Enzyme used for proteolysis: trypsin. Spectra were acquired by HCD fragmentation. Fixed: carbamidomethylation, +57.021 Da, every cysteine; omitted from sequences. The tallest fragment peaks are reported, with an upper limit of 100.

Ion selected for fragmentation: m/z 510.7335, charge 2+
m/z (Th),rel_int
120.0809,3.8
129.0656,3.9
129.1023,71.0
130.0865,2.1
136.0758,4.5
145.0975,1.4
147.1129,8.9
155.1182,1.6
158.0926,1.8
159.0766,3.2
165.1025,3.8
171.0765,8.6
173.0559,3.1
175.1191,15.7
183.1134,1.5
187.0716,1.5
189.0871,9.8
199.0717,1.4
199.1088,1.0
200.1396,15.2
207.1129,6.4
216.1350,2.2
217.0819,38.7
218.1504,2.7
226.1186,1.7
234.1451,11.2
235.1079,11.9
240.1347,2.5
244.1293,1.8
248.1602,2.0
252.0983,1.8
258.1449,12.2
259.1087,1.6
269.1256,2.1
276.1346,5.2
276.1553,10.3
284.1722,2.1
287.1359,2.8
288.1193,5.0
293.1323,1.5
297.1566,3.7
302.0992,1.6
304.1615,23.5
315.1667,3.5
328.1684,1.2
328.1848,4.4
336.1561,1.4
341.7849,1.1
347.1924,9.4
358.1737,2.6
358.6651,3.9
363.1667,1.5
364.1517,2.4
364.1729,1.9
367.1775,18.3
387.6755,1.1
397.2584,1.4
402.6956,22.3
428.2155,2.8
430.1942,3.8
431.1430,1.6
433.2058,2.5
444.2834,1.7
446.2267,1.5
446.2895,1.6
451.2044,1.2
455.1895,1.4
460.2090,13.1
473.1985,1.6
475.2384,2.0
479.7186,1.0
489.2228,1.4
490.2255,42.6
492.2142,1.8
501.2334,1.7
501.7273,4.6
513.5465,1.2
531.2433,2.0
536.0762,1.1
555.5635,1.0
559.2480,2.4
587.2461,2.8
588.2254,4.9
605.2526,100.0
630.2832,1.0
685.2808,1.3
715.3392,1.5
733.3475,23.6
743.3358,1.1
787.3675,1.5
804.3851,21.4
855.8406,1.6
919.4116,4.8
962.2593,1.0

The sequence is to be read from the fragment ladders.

The precursor at m/z 510.7335, charge 2+, has a neutral mass of 1019.452 Da.

y-ion ladder, read starting at the C-terminus, from H2O plus a proton (19.018):
y1 175.1191: +156.1013 = R
y2 304.1615: +129.0424 = E
y3 433.2058: +129.0443 = E
y4 490.2255: +57.0197 = G
y5 605.2526: +115.0271 = maybe D
y6 733.3475: +128.0949 = K
y7 804.3851: +71.0376 = A
y8 919.4116: +115.0265 = D
Delta (MH+ - last y): 101.05 = T

b series, N-terminal residue first, counted from a proton (1.007):
b2 217.0819: +216.0746 = a gap, perhaps D + T, or E + S
b3 288.1193: +71.0374 = A
b5 531.2433: +243.1240 = a gap, perhaps D + K, or R + S

The steps fix TDAK(115.0271 Da)GEER, where a mass stands for residues that they leave open.

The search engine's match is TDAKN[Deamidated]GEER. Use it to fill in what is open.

The gap of 115.0271 is N[Deamidated], calculated 115.027.
Total: 1019.452 Da calculated, 1019.452 Da from the precursor.

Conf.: 99%
Interpreted peaks:
y1-17: 158.0926
int DA-28: 159.0766
int N[Deamidated]G: 173.0559
y1: 175.1191
int DA: 187.0716
a2: 189.0871
b2-18: 199.0717
int AK: 200.1396
int KN[Deamidated]-28: 216.1350
b2: 217.0819
int KN[Deamidated]: 244.1293
y2-17: 287.1359
b3: 288.1193
int N[Deamidated]GE: 302.0992
y2: 304.1615
int DAK: 315.1667
y6-18^2: 358.1737
y6-17^2: 358.6651
y6^2: 367.1775
y7^2: 402.6956
int DAKN[Deamidated]: 430.1942
int N[Deamidated]GEE: 431.1430
y3: 433.2058
y8-18^2: 451.2044
y8^2: 460.2090
y4-17: 473.1985
y4: 490.2255
p-18^2: 501.7273
b5: 531.2433
y5-18: 587.2461
y5-17: 588.2254
y5: 605.2526
y6-18: 715.3392
y6: 733.3475
y7: 804.3851
y8: 919.4116